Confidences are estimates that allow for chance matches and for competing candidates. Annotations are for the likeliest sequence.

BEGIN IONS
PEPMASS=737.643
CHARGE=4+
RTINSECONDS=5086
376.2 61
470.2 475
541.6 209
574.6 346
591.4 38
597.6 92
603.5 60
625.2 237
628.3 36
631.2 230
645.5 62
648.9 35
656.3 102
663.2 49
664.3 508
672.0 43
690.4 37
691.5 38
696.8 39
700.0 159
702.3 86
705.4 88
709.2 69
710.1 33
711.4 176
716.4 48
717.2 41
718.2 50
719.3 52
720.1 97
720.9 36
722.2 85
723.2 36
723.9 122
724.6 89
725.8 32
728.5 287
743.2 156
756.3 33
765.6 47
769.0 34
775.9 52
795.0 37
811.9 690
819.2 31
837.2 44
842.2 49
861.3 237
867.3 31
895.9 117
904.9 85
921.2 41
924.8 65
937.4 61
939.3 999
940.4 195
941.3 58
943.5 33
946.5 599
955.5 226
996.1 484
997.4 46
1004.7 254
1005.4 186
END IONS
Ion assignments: y9++ (470.2); y6+ (656.3); y13++ (663.2); y7+ (743.2); b13++ (811.9); y8+ (842.2); b14++ (861.3); b7-H2O+ (867.3); b15-H2O++ (895.9); b15++ (904.9); y9+ (939.3); y9+ M+1 (940.4); b16-H2O++ (946.5); b16++ (955.5); b17-H2O++ (996.1); b17++ (1004.7)
Leading candidate: [+229.1629]-GAEIVADTFRDFAVSTVPVSGSSHLR
Chance of being right: 0.90
Monoisotopic mass: 2946.5402 Da; Cleavages seen: 8 of 25; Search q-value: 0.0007; Protein's organism: Mus musculus; Neutral mass: 2946.543 Da; Order not shown by the fragments: G1-A13, G21-R26

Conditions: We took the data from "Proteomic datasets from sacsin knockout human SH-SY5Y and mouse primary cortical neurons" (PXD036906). The sample derives from Mus musculus. Peptides were produced with trypsin as the protease. Fragmented using CID. Expect fragment mass errors of up to 0.5 m/z.